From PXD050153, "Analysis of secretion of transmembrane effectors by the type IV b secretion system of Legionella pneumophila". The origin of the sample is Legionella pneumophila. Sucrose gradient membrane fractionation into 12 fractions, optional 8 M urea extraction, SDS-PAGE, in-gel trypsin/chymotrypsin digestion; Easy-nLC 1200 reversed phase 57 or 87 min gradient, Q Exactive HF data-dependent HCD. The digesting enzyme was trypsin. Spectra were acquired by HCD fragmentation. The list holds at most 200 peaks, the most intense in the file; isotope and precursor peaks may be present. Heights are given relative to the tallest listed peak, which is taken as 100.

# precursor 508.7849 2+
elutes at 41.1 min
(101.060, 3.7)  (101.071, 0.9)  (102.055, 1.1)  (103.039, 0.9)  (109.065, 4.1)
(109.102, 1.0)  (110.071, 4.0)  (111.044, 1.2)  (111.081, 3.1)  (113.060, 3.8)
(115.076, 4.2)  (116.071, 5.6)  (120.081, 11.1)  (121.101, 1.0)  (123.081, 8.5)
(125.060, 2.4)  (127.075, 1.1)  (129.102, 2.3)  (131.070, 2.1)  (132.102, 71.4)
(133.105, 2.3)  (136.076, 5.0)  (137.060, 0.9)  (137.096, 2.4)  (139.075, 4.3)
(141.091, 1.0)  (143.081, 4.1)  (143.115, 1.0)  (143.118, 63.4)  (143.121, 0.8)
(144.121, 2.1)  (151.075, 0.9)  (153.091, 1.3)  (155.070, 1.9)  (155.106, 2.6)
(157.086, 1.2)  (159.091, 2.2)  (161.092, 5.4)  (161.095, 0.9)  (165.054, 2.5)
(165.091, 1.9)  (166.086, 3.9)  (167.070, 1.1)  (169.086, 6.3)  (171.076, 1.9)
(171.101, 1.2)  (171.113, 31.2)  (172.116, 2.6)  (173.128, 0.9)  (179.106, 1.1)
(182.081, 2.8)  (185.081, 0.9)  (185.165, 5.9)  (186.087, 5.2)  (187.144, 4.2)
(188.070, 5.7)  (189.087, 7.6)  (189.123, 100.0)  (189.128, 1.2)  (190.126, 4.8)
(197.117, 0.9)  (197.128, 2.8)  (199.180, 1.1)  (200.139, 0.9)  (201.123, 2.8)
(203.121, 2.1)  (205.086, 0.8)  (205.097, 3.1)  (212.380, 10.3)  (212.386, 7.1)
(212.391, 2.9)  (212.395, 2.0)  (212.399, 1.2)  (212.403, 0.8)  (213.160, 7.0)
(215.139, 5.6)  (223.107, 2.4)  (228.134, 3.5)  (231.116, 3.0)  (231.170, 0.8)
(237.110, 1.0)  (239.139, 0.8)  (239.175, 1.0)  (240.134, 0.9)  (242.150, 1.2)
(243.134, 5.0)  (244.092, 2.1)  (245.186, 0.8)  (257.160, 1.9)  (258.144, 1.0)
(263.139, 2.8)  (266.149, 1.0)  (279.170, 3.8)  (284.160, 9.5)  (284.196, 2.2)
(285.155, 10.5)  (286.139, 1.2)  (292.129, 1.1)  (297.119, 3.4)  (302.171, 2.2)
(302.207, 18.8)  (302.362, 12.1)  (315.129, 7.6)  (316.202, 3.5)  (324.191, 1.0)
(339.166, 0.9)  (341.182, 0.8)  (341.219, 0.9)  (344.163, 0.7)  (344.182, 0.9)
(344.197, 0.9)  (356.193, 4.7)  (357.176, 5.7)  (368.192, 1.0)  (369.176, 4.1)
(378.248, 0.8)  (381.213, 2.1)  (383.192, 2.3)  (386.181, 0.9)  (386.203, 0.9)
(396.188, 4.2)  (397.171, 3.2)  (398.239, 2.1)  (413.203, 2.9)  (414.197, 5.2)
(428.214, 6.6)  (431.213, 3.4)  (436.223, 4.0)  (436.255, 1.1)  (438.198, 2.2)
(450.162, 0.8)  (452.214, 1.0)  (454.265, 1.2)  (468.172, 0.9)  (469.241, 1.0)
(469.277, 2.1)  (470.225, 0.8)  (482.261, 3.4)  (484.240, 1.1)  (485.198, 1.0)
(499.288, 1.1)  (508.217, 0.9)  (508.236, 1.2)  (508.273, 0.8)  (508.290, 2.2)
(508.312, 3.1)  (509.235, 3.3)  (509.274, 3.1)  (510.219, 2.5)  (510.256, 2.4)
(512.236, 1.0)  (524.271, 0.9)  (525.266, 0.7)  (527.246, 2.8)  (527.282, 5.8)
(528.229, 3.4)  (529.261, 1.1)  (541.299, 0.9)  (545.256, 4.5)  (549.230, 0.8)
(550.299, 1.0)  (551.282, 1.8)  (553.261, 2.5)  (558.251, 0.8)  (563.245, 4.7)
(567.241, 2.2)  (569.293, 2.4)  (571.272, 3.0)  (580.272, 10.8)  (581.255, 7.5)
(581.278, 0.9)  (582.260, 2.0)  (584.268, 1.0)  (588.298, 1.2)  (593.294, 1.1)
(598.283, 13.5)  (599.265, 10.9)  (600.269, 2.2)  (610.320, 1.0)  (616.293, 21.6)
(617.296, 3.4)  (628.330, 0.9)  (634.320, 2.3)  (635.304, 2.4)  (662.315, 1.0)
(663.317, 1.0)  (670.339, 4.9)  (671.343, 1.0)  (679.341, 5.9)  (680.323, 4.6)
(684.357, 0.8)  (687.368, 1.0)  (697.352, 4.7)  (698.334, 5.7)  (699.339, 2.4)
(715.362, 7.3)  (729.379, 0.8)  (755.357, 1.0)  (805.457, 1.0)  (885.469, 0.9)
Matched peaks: 132.10 [y1 +L] | 189.12 [y2 +G] | 302.21 [y3 +I] | 189.09 [b2 +ST] | 302.17 [b3 +L] | 431.21 [b4 +E] | 545.26 [b5 +N] | 616.29 [b6 +A] | 715.36 [b7 +V] | 885.47 [b9 +IG] | 171.11 [y2-H2O] | 284.20 [y3-H2O] | 171.08 [b2-H2O] | 284.16 [b3-H2O] | 413.20 [b4-H2O] | 527.25 [b5-H2O] | 528.23 [b5-NH3] | 598.28 [b6-H2O] | 599.27 [b6-NH3] | 697.35 [b7-H2O] | 698.33 [b7-NH3] | 161.09 [a2] | 588.30 [a6] | 687.37 [a7] | 185.17 [VI-CO internal] | 186.09 [NA internal] | 187.14 [TL-CO internal] | 197.13 [TL-H2O internal] | 213.16 [VI internal] | 215.14 [TL internal] | 243.13 [LE internal] | 244.09 [EN internal] | 285.16 [NAV internal] | 297.12 [ENA-H2O internal] | 315.13 [ENA internal] | 339.17 [LEN-H2O internal] | 341.22 [AVIG internal] | 344.18 [TLE internal] | 357.18 [LEN internal] | 398.24 [NAVI internal] | 414.20 [ENAV internal] | 428.21 [LENA internal] | 102.06 [immonium E] | 133.11 [y1 iso1] | 172.12 [y2-H2O iso1] | 190.13 [y2 iso1] | 600.27 [b6-NH3 iso1] | 617.30 [b6 iso1] | 699.34 [b7-NH3 iso1]
Best candidate: STLENAVIGL (confidence 99%)
Modifications: none | Theoretical neutral mass: 1015.5550 Da | Mass error: +0.3 ppm | Explained intensity: 51% | Cleavages seen: 8 of 9 | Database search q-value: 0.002 | Termini: one end was not made by the enzyme | Order not shown by the fragments: S1-T2